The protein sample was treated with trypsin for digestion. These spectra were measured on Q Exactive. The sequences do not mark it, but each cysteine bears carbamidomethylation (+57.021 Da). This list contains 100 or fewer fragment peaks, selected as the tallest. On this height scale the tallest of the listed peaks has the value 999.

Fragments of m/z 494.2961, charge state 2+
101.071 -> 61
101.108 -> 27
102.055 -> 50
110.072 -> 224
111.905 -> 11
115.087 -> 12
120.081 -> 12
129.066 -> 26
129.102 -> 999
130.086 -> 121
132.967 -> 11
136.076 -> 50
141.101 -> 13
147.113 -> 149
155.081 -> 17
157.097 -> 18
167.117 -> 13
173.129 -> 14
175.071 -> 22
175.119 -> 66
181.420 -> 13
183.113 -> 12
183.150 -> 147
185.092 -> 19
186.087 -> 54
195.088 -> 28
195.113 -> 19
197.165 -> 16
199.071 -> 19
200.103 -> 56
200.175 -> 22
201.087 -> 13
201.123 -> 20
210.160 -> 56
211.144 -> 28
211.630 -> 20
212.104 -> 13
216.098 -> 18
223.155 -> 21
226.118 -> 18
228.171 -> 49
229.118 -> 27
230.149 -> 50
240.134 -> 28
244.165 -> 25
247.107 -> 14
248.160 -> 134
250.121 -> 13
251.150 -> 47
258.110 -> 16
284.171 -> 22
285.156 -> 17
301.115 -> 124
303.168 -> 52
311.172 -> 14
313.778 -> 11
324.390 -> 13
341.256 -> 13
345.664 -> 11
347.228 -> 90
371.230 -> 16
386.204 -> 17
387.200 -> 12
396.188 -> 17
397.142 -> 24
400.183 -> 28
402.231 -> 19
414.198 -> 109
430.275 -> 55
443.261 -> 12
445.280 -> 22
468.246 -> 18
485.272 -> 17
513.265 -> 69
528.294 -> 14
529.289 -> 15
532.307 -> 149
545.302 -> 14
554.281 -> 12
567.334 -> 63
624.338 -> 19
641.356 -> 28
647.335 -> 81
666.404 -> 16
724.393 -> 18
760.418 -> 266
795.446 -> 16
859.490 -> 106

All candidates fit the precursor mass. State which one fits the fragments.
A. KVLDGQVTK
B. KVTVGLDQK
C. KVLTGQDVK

A. Compare the matched b and y ions: 10 for A, 4 for B and 6 for C.

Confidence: very strong
Explained peaks: Q immonium 101.071, a1 101.108, y1-H2O 129.102, y1-NH3 130.086, y1 147.113, a2 200.175, b2-H2O 210.160, b2-NH3 211.144, b2 228.171, y2-H2O 230.149, y2 248.160, int GQV 285.156, int DGQ 301.115, b3 341.256, y3 347.228, int GQVT 386.204, int DGQV 400.183, int LDGQ 414.198, y5 532.307, b6-NH3 624.338, b6 641.356, y6 647.335, y7 760.418, y8 859.490